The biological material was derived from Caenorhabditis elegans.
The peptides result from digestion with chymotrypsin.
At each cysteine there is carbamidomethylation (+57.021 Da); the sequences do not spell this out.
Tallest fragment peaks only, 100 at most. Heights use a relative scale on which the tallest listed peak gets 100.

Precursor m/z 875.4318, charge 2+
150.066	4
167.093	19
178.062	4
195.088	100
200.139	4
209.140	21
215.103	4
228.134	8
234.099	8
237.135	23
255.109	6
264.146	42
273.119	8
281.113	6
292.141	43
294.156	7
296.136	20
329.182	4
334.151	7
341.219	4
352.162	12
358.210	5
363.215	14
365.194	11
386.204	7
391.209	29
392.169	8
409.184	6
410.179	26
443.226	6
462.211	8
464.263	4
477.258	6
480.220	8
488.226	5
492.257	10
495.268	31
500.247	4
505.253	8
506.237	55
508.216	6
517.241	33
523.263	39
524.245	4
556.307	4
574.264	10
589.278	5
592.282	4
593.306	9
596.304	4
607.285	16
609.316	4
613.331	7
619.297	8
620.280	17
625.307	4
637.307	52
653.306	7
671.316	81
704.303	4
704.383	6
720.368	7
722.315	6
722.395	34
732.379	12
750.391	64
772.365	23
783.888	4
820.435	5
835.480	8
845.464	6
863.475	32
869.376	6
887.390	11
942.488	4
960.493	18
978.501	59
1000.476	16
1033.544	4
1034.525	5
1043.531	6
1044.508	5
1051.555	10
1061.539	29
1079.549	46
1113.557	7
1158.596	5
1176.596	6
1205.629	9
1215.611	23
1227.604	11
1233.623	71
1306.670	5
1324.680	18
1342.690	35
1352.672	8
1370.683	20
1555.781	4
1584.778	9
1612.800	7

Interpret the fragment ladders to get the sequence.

Taking the precursor at m/z 875.4318 with its charge of 2+, we get a neutral mass of 1748.849 Da.

The y ions, taken from the C-terminus, build up from water plus a proton (19.018):
y2 281.113: +262.095 = a gap, perhaps D + F, or M + M
y4 517.241: +236.128 = a gap, perhaps H + V
y5 574.264: +57.023 = G
y6 671.316: +97.052 = P
y7 772.365: +101.049 = T
y8 887.390: +115.025 = D
y9 1000.476: +113.086 = L/I
y10 1113.557: +113.081 = L/I
y11 1227.604: +114.047 = N
y? 1555.781: +328.177 = a gap, left open
y? 1612.800: +57.019 = G
Final y -> MH+: 137.06 = H

b series, read from the N-terminus, beginning at a proton (1.007):
b2 195.088: +194.081 = a gap, perhaps G + H
b3 296.136: +101.048 = T
b4 410.179: +114.043 = N
b5 523.263: +113.084 = L/I
b6 637.307: +114.044 = N
b7 750.391: +113.084 = L/I
b8 863.475: +113.084 = L/I
b9 978.501: +115.026 = D
b10 1079.549: +101.048 = T
b11 1176.596: +97.047 = P
b12 1233.623: +57.027 = G
b13 1370.683: +137.060 = H
b15 1584.778: +214.095 = a gap, perhaps D + V
Remaining mass between the last b ion and MH+ - H2O: 147.07 = F

Joining the ladders at b 1370.683 and y 281.113: 99.07 = V
Joining the ladders at b 1584.778 and y 281.113: 115.03 = D

The peptide matched here is HGTNINIIDTPGHVDF; its mass is calculated as 1748.848 Da. The ladders do not distinguish L from I.

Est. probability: 0.99
Fragment annotation: y2 281.113; y4 517.241; y5 574.264; y6 671.316; y7 772.365; y8 887.390; y9 1000.476; y10 1113.557; y11 1227.604; y14 1555.781; y15 1612.800; b2 195.088; b3 296.136; b4 410.179; b5 523.263; b6 637.307; b7 750.391; b8 863.475; b9 978.501; b10 1079.549; b11 1176.596; b12 1233.623; b13 1370.683; b15 1584.778; y6-H2O 653.306; y8-H2O 869.376; b4-H2O 392.169; b5-H2O 505.253; b5-NH3 506.237; b6-H2O 619.297; b6-NH3 620.280; b7-H2O 732.379; b8-H2O 845.464; b9-H2O 960.493; b10-H2O 1061.539; b11-H2O 1158.596; b12-H2O 1215.611; b13-H2O 1352.672; b15-H2O 2+ 783.888; a2 167.093; a5 495.268; a6 609.316; a7 722.395; a8 835.480; a10 1051.555; a12 1205.629; a13 1342.690; int. NI-CO 200.139; int. HV-CO 209.140; int. VD 215.103; int. NI 228.134; int. HV 237.135; int. GTN-H2O 255.109; int. GTN 273.119; int. PGH 292.141; int. GHV 294.156; int. TNI 329.182; int. INI 341.219; int. HVD 352.162; int. GTNI 386.204; int. PGHV 391.209; int. GHVD 409.184; int. TNIN 443.226